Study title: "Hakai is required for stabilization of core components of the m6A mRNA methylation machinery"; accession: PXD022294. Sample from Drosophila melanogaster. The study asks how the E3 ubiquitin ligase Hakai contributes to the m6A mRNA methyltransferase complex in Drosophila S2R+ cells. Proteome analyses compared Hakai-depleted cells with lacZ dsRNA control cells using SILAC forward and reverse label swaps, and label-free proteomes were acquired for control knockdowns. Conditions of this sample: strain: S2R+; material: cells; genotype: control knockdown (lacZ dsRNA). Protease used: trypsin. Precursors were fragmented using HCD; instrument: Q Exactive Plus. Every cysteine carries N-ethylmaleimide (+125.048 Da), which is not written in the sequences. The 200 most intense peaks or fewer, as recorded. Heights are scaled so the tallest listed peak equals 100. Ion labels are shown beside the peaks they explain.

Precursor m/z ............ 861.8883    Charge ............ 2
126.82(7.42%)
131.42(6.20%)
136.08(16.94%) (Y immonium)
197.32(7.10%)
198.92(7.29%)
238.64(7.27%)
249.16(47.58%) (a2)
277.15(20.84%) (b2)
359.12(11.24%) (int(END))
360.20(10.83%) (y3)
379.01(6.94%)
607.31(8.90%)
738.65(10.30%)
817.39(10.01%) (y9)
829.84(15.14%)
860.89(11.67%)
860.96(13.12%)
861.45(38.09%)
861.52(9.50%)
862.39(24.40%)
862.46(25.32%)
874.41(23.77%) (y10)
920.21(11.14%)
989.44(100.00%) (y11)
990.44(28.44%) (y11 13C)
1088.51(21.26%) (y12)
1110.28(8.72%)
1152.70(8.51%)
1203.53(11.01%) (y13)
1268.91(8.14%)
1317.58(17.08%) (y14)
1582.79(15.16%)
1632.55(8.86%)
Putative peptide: YIENDVN(+0.98)GGGNSAAGQR (99%)
Modifications: deamidation on N7; Monoisotopic mass: 1721.7605 Da; Precursor error: +0.9 ppm; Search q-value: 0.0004; Species: Drosophila melanogaster; Neutral mass: 1721.762 Da; Residues the ladder does not order: Y1-I2, G9-A14, G15-R17